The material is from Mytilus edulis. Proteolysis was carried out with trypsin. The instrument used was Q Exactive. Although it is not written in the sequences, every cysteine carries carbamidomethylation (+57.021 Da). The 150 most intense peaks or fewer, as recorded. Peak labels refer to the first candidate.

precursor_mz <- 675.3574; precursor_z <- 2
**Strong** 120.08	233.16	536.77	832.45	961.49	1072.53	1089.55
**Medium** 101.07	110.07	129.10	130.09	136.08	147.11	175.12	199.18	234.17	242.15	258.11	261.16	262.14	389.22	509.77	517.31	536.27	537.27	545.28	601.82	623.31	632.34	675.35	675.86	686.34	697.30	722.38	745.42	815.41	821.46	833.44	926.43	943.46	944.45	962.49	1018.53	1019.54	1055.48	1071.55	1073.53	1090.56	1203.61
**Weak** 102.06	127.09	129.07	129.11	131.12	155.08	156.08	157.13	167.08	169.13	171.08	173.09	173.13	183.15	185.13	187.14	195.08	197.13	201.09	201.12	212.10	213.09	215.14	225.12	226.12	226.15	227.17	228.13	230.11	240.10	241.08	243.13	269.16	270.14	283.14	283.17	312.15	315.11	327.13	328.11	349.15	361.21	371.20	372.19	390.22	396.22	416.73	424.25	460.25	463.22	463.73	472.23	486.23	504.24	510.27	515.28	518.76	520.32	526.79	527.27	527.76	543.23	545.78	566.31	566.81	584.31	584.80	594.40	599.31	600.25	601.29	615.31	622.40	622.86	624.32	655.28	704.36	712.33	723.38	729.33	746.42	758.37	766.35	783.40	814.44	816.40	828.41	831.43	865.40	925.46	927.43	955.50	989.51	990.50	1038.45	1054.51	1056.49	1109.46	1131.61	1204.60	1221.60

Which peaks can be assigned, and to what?
| m/z | ion |
|---|---|
| 147.11 | y1+ |
| 262.14 | y2+ |
| 361.21 | y3+ |
| 517.31 | y4+ |
| 632.34 | y5+ |
| 745.42 | y6+ |
| 832.45 | y7+ |
| 416.73 | y7++ |
| 961.49 | y8+ |
| 1089.55 | y9+ |
| 545.28 | y9++ |
| 601.82 | y10++ |
| 261.16 | b2+ |
| 389.22 | b3+ |
| 989.51 | b8+ |
| 1203.61 | b10+ |
| 129.10 | y1-H2O+ |
| 130.09 | y1-NH3+ |
| 615.31 | y5-NH3+ |
| 814.44 | y7-H2O+ |
| 1072.53 | y9-NH3+ |
| 536.77 | y9-NH3++ |
| 372.19 | b3-NH3+ |
| 815.41 | b7-H2O+ |
| 1071.55 | b9-NH3+ |
| 536.27 | b9-NH3++ |
| 233.16 | a2+ |
| 675.35 | prec++ |
| 173.13 | int(SL-CO) |
| 201.12 | int(SL) |
| 230.11 | int(QE-CO) |
| 240.10 | int(QE-H2O) |
| 242.15 | int(IQ) |
| 258.11 | int(QE) |
| 486.23 | int(DRVD) |
| 101.07 | immonium Q |
| 102.06 | immonium E |
| 120.08 | immonium F |
| 234.17 | a2+ iso1 |
| 390.22 | b3+ iso1 |
| 537.27 | y9-NH3++ iso1 |
| 545.78 | y9++ iso1 |
| 675.86 | prec++ iso1 |
| 962.49 | y8+ iso1 |
| 1073.53 | y9-NH3+ iso1 |
| 1090.56 | y9+ iso1 |

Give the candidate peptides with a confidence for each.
{"FIQESLDRVDK": 0.99}